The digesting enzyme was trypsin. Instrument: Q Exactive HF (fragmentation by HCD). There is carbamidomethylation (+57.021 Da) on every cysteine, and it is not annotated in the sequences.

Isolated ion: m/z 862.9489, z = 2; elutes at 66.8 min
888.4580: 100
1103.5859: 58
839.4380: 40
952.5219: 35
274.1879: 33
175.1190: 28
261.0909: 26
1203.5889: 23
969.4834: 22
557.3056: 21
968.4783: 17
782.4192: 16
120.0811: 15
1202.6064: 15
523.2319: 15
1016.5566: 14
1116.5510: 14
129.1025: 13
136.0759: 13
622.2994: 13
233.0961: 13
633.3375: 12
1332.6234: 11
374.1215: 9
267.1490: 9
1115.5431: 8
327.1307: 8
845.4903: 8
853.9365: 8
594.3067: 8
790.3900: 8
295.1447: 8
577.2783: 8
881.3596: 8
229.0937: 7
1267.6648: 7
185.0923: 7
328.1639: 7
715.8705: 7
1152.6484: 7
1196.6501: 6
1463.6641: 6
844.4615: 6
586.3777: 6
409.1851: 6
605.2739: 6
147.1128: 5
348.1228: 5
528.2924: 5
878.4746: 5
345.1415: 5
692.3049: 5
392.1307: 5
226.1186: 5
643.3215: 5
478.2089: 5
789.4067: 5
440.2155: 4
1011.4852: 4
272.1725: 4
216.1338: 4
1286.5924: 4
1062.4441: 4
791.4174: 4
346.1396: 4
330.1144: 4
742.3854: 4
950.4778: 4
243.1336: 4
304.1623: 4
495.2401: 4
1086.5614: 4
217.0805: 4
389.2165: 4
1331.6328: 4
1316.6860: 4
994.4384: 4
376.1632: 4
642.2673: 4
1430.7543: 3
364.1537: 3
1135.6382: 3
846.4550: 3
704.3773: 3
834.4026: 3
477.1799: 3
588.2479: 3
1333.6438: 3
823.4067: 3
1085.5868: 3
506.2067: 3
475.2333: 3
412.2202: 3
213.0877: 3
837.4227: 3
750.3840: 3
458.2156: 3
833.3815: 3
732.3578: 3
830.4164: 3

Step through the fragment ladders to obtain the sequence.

The precursor ion (m/z 862.9489, charge 2+) has a neutral mass of 1723.883 Da.

Start at 19.018 (water plus a proton) and follow the y series from the C-terminus:
y1 175.1190: +156.1012 = R
y? 633.3375: +458.2185 = residues not identified by this step
y? 704.3773: +71.0398 = A
y? 791.4174: +87.0401 = S
y? 888.4580: +97.0406 = P
y? 1016.5566: +128.0986 = K
y? 1103.5859: +87.0293 = S
y? 1316.6860: +213.1001 = a gap that may be N + V (this step gives no order)
Going from the last y ion to the whole peptide (MH+): 408.20 = residues not identified by this step

b series (read from the N-terminus; start 1.007, a proton):
b2 295.1447: +294.1374 = maybe F + F
b3 409.1851: +114.0404 = N
b4 523.2319: +114.0468 = N
b5 622.2994: +99.0675 = V
b7 837.4227: +215.1233 = a gap that may be K + S (this step gives no order)

Sequence with mass gaps: <gap 294.1374>NNVSKPSA<gap 458.2185>R.

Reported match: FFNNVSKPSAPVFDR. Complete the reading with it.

294.1374: FF, 294.137 by calculation
458.2185: PVFD, 458.217 by calculation
Whole peptide: calculated 1723.868 Da, measured 1723.883.

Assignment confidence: confident
Fragment annotation: y8 = 888.4580, y10 = 1103.5859, y1 = 175.1190, imm F = 120.0811, b4 = 523.2319, y9 = 1016.5566, b5 = 622.2994, y5 = 633.3375, a2 = 267.1490, precursor-H2O++ = 853.9365, a5 = 594.3067, b2 = 295.1447, internal NNV = 328.1639, y13++ = 715.8705, b3 = 409.1851, b5-NH3 = 605.2739, b6-NH3 = 692.3049, y14++ = 789.4067, y7 = 791.4174, y10-NH3 = 1086.5614, y12 = 1316.6860, internal FNN = 376.1632, y13 = 1430.7543, y6 = 704.3773, y10-H2O = 1085.5868, b4-NH3 = 506.2067, internal FNNV = 475.2333, b7 = 837.4227